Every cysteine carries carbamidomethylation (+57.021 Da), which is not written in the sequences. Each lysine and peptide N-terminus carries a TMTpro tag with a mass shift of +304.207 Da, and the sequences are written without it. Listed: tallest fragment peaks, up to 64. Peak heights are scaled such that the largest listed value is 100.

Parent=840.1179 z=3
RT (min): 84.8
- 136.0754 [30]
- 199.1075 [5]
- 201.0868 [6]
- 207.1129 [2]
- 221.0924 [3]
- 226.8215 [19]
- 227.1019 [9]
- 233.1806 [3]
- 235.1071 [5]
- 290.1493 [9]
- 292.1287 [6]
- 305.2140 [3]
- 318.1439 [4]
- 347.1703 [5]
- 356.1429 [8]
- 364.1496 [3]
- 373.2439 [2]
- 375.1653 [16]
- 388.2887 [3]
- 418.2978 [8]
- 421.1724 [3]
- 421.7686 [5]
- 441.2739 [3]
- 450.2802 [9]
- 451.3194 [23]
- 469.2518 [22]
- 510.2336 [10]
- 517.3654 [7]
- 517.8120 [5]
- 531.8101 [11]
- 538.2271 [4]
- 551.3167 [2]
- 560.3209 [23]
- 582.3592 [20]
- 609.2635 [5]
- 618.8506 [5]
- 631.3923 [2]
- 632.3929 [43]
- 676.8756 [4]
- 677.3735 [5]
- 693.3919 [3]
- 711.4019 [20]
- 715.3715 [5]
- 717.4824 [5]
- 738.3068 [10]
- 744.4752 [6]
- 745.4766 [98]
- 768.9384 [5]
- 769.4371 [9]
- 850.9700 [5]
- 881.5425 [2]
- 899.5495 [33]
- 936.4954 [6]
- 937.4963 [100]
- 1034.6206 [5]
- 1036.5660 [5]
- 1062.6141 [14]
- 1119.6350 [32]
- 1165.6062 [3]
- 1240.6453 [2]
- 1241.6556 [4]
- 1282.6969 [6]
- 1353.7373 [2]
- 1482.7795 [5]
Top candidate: LVDLPGYGYAEVPEEMK (confidence 0.99)
Molecular formula: C103[13C]14H182N20[15N]4O34S
Monoisotopic mass: 2517.3322 Da
Intensity explained: 76%
Bonds covered: 14 of 16
Observed mass: 2517.332 Da
Fragment assignments:
937.4963: y5+
745.4766: b4+
632.3929: b3+
899.5495: b6+
1119.6350: b8+
136.0754: Y immonium
451.3194: y1+
469.2518: y5++
582.3592: y2+
711.4019: y3+
375.1653: PGYG internal
1062.6141: b7+
227.1019: PE internal
356.1429: PEE internal
418.2978: b1+
517.3654: b2+
1282.6969: b9+
201.0868: AE internal
292.1287: GYA internal
1482.7795: b11+
1034.6206: a7+
1036.5660: y6+
199.1075: PE-CO internal
717.4824: a4+
235.1071: YA internal
609.2635: PGYGYA internal
538.2271: PGYGY internal
318.1439: PGY internal
305.2140: tag ion
364.1496: YAE internal
1165.6062: y7+
693.3919: y3-H2O+
421.1724: GYAE internal
221.0924: GY internal
1353.7373: b10+
881.5425: b6-H2O+
207.1129: YA-CO internal

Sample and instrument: Proteins were cut into peptides with trypsin. Recorded on Orbitrap Fusion Lumos.